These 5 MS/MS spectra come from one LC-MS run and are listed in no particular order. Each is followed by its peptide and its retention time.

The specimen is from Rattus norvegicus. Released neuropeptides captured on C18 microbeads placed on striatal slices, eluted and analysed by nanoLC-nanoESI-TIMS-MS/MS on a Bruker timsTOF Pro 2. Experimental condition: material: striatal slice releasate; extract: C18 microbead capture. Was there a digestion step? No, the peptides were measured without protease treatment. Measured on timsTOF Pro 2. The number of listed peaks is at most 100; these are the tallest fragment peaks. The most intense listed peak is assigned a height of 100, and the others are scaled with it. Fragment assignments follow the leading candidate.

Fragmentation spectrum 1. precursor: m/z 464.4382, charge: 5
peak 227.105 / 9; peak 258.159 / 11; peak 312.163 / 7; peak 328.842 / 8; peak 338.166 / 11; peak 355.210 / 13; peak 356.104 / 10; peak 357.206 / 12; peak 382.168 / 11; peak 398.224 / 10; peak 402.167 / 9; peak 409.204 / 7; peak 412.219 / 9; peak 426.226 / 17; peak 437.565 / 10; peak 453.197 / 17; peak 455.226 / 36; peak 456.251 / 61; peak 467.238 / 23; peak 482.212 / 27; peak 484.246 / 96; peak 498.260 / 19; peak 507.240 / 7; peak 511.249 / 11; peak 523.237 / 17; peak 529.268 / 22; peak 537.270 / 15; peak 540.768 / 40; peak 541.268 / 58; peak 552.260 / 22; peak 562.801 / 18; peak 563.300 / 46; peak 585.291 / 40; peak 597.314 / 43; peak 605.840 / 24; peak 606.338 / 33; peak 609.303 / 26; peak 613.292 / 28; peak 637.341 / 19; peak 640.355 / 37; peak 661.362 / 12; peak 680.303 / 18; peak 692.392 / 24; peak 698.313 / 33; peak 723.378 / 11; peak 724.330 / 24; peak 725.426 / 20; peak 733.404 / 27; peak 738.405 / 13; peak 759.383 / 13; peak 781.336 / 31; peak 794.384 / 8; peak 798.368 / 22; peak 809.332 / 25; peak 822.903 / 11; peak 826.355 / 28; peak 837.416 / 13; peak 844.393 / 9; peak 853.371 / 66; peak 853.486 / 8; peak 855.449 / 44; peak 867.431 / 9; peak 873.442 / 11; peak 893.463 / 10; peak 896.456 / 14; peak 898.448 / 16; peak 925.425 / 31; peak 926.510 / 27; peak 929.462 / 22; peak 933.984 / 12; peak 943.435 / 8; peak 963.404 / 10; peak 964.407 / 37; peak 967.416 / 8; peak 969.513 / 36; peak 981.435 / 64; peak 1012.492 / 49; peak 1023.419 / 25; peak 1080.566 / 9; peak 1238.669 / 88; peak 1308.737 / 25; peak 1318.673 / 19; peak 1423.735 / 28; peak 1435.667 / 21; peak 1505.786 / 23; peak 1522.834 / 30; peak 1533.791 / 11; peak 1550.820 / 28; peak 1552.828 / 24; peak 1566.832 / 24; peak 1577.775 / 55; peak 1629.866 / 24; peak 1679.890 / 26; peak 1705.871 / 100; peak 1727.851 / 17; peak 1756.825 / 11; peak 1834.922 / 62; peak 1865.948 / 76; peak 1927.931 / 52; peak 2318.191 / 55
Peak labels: 382.168 y3+ +PEH | 453.197 y4+ +A | 227.105 y4++ | 609.303 y5+ +R | 724.330 y6+ +D | 853.371 y7+ +E | 981.435 y8+ +Q | 540.768 y9++ +V | 597.314 y10++ +L | 1577.775 y13+ +DRI | 1705.871 y14+ +K | 1834.922 y15+ +E | 258.159 b2+ +RT | 355.210 b3+ +P | 484.246 b4+ +E | 613.292 b5+ +E | 1012.492 b8+ +KDR | 338.166 b8+++ | 563.300 b9++ +I | 1238.669 b10+ +L | 733.404 b12++ +VQ | 855.449 b14++ +ED | 1865.948 b15+ +R | 963.404 y8-H2O+ | 964.407 y8-NH3+ | 482.212 y8-H2O++ | 467.238 b4-NH3+ | 723.378 b6-H2O+ | 498.260 b8-NH3++ | 456.251 a4+ | 585.291 a5+ | 529.268 int EKDR
Top candidate: RTPEEKDRILVQEDRAPEH, probability 0.99
Eluted at 11.3 min

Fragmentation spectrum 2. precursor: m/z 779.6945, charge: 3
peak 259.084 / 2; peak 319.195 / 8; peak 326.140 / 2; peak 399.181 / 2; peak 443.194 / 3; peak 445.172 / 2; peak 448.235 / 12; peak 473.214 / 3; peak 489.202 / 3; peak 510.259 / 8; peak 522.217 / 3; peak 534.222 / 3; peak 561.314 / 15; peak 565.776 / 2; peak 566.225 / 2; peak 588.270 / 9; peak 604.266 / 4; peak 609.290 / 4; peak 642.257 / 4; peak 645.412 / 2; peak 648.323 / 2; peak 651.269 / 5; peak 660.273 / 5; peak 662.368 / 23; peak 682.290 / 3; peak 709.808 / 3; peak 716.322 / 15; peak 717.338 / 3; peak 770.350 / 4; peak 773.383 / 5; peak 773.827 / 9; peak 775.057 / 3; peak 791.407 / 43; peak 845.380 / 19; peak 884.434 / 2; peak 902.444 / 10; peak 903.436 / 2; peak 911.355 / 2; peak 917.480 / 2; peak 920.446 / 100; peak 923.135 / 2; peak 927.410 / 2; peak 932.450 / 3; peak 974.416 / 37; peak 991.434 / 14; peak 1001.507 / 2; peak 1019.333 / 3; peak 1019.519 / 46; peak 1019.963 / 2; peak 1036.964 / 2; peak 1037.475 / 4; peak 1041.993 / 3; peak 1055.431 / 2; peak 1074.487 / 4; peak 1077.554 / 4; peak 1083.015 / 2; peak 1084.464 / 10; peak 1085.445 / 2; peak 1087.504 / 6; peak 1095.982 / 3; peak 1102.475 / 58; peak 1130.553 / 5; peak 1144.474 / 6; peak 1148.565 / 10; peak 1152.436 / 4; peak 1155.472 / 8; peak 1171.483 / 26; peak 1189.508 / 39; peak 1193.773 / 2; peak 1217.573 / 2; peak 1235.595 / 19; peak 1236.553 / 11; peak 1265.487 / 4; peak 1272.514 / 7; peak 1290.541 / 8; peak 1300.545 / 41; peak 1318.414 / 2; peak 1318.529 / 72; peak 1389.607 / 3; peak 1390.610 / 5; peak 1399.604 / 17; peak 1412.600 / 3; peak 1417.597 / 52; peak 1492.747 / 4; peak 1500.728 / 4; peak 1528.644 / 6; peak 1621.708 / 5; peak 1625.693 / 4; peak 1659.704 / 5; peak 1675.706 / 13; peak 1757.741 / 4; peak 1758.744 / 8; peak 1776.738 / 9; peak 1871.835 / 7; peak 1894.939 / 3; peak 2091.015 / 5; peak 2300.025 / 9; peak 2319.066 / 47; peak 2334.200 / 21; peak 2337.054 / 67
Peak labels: 319.195 y3+ +ATK | 448.235 y4+ +E | 561.314 y5+ +I | 662.368 y6+ +T | 791.407 y7+ +E | 920.446 y8+ +E | 1019.519 y9+ +V | 510.259 y9++ | 1148.565 y10+ +E | 1235.595 y11+ +S | 1621.708 y14+ +EEQ | 1036.964 y18++ | 1087.504 y19++ +T | 489.202 b4+ | 588.270 b5+ +V | 716.322 b6+ +Q | 845.380 b7+ +E | 974.416 b8+ +E | 1102.475 b9+ +Q | 1189.508 b10+ +S | 1318.529 b11+ +E | 1417.597 b12+ +V | 773.827 b13++ +E | 1675.706 b14+ +E | 1776.738 b15+ +T | 1095.982 b19++ | 773.383 y7-H2O+ | 902.444 y8-H2O+ | 903.436 y8-NH3+ | 1001.507 y9-H2O+ | 1130.553 y10-H2O+ | 565.776 y10-H2O++ | 1217.573 y11-H2O+ | 609.290 y11-H2O++ | 1084.464 b9-H2O+ | 1085.445 b9-NH3+ | 1171.483 b10-H2O+ | 1300.545 b11-H2O+ | 651.269 b11-NH3++ | 1399.604 b12-H2O+ | 1528.644 b13-H2O+ | 1758.744 b15-H2O+ | 1871.835 b16-H2O+ | 1074.487 a9+ | 1290.541 a11+ | 1389.607 a12+ | 2337.054 precursor+ | 326.140 int TSH | 473.214 int EETI | 1037.475 y18++ iso1
Top candidate: YTSHVQEEQSEVEETIEATK, probability 0.99
Eluted at 15.8 min

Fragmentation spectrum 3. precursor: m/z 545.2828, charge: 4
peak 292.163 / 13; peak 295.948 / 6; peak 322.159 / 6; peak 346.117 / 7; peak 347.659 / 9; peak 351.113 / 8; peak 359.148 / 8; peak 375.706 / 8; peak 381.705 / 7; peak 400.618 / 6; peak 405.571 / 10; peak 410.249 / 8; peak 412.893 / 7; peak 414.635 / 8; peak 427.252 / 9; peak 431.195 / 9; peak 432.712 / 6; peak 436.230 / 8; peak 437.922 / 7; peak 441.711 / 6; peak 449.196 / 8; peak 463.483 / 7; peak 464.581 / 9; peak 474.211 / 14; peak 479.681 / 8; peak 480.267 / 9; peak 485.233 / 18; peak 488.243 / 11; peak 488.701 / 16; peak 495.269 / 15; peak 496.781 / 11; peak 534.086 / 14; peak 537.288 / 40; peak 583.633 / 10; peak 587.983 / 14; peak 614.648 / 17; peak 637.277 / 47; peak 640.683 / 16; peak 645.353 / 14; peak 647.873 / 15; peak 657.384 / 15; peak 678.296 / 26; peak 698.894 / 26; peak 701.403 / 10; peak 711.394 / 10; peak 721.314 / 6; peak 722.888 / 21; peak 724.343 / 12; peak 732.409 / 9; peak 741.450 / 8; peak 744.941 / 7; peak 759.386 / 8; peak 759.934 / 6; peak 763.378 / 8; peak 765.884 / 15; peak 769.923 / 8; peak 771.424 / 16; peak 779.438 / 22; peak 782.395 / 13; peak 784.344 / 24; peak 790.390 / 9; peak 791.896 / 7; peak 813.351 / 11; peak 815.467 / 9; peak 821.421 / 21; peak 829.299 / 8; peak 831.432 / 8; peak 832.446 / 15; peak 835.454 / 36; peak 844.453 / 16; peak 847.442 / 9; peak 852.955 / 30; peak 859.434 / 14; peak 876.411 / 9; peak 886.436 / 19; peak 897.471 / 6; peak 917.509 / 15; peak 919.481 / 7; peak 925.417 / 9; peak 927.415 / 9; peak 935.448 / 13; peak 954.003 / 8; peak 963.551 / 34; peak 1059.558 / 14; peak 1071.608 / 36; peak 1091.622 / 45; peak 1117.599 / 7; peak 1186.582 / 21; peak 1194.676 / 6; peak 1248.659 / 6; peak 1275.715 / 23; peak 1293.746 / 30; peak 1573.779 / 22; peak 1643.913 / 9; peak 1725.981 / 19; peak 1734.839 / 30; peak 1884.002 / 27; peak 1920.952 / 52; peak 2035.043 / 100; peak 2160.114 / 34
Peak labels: 835.454 y7+ | 963.551 y8+ +K | 1091.622 y9+ +K | 1293.746 y11+ +TT | 771.424 y13++ +FT | 852.955 y14++ +Y | 640.683 y16+++ +SK | 2035.043 y17+ +D | 346.117 b3+ +(ac)-TDS | 474.211 b4+ +K | 637.277 b5+ +Y | 784.344 b6+ +F | 1275.715 y11-H2O+ | 844.453 y14-NH3++ | 886.436 b15-H2O++
Top candidate: (ac)-TDSKYFTTTKKGEIFELK, probability 0.99
Eluted at 16.2 min

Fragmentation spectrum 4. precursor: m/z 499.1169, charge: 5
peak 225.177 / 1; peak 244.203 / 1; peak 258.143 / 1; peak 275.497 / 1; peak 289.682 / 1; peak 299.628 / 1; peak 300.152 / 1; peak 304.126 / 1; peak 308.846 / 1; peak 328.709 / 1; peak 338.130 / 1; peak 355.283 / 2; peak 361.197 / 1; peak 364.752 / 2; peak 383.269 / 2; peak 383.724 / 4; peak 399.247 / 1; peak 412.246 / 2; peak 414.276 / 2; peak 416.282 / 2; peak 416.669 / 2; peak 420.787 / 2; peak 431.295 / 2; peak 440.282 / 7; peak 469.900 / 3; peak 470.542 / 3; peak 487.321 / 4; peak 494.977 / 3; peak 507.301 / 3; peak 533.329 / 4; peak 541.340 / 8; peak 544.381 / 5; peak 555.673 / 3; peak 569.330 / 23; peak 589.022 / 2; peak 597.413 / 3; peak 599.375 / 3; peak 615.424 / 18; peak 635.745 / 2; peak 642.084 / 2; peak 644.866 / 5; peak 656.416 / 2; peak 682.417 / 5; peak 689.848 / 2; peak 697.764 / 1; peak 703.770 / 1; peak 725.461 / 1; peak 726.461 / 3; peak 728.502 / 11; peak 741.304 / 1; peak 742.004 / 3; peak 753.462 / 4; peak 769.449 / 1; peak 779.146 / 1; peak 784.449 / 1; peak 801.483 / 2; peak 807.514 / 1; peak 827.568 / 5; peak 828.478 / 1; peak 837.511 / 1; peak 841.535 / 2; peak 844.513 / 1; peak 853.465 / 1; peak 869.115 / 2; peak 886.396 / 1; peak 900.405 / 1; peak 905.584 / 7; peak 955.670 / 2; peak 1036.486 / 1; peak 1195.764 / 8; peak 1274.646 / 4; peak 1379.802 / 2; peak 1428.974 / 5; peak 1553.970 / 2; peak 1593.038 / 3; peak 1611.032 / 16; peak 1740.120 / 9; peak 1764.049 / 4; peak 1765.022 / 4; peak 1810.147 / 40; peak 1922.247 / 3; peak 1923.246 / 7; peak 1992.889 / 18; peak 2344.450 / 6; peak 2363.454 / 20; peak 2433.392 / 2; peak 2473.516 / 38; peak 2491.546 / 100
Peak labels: 431.295 y3+ +RKK | 544.381 y4+ +I | 615.424 y5+ +A | 728.502 y6+ +L | 364.752 y6++ | 827.568 y7+ +V | 955.670 y8+ +K | 1611.032 y13+ | 1810.147 y15+ +AK | 905.584 y15++ | 1923.246 y16+ +L | 703.770 y18+++ +GE | 779.146 y20+++ +LI | 383.269 b3+ +RLI | 440.282 b4+ +G | 569.330 b5+ +E | 682.417 b6+ +L | 753.462 b7+ +A | 555.673 b14+++ | 1764.049 b15+ +V | 414.276 y3-NH3+ | 1195.764 y10-NH3+ | 1593.038 y13-H2O+ | 355.283 a3+ | 541.340 a5+ | 725.461 a7+ | 2491.546 precursor+ | 300.152 int IGE
Top candidate: RLIGELAKEIRKEKVLAIRKK, probability 0.99
Eluted at 14.5 min

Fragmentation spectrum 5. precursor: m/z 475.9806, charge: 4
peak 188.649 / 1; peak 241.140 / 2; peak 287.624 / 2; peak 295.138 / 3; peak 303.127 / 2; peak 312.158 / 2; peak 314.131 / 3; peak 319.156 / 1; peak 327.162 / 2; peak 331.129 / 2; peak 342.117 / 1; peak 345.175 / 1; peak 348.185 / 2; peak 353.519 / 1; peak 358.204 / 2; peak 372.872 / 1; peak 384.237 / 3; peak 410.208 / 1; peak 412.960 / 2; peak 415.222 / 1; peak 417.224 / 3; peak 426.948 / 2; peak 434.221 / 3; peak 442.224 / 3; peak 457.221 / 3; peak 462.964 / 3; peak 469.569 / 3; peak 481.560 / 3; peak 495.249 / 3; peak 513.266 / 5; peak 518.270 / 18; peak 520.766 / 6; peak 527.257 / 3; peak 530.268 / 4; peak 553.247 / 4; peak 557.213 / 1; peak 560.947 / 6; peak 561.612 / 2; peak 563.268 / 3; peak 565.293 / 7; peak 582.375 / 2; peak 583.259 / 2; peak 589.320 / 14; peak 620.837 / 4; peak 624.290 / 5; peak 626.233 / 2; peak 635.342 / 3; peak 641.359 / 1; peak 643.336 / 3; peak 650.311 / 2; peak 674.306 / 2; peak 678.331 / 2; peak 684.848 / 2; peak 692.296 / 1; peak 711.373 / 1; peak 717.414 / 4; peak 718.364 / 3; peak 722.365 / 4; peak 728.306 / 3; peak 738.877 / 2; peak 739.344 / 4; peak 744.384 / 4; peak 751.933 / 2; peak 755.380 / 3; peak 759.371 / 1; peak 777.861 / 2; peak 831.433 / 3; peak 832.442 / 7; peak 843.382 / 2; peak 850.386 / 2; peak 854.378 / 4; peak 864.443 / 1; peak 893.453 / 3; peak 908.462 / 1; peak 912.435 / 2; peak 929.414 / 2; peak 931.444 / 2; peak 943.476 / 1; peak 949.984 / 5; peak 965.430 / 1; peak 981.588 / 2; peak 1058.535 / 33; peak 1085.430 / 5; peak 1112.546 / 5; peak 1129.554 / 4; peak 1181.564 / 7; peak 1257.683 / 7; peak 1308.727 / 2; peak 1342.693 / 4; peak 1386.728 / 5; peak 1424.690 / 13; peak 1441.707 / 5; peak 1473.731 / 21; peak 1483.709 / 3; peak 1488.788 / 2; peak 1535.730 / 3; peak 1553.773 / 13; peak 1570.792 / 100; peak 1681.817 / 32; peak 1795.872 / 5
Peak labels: 319.156 y3+ +GDK | 518.270 y5+ +AK | 589.320 y6+ +A | 717.414 y7+ +K | 832.442 y8+ +D | 1058.535 y10+ +PE | 353.519 y10+++ | 1129.554 y11+ +A | 565.293 y11++ | 1257.683 y12+ +K | 1386.728 y13+ +E | 1473.731 y14+ +S | 1570.792 y15+ +P | 893.453 y17++ +SQ | 331.129 b3+ +DSQ | 843.382 b8+ | 692.296 b13++ | 943.476 y9-H2O+ | 520.766 y10-H2O++ | 1112.546 y11-NH3+ | 620.837 y12-NH3++ | 684.848 y13-H2O++ | 1553.773 y15-NH3+ | 1681.817 y16-NH3+ | 626.233 b6-H2O+ | 303.127 a3+ | 314.131 int PSE | 327.162 int SEK-H2O | 345.175 int SEK | 442.224 int PSEK | 513.266 int PSEKA
Top candidate: DSQPSEKAPEDKAAKGDK, probability 0.99
Eluted at 8.3 min